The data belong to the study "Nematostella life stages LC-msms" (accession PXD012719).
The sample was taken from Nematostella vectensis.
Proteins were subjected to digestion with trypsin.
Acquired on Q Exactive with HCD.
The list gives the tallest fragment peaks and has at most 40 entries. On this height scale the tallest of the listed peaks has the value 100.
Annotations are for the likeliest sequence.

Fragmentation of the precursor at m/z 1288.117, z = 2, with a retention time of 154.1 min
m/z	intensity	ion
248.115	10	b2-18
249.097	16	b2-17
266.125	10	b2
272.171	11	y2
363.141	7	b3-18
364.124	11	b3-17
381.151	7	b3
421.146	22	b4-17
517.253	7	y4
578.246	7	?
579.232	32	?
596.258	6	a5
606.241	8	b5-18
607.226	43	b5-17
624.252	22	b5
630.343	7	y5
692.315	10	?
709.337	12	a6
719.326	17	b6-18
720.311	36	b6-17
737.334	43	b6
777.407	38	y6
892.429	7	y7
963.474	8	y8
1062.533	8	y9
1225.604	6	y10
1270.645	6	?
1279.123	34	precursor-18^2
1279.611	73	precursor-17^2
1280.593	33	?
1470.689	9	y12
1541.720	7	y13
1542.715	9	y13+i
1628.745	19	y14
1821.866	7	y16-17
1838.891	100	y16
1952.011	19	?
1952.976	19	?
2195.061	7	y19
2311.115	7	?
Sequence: QHDGWLPISAMNYVADFLNMPR
Confidence in the match: firm
Other possibilities: none found
Mods: none | Explained intensity: 82% | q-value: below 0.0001 | Measured neutral mass: 2574.219 Da | Order not shown by the fragments: Q1-H2, G4-W5, P7-I8, M11-N12, N19-M20, P21-R22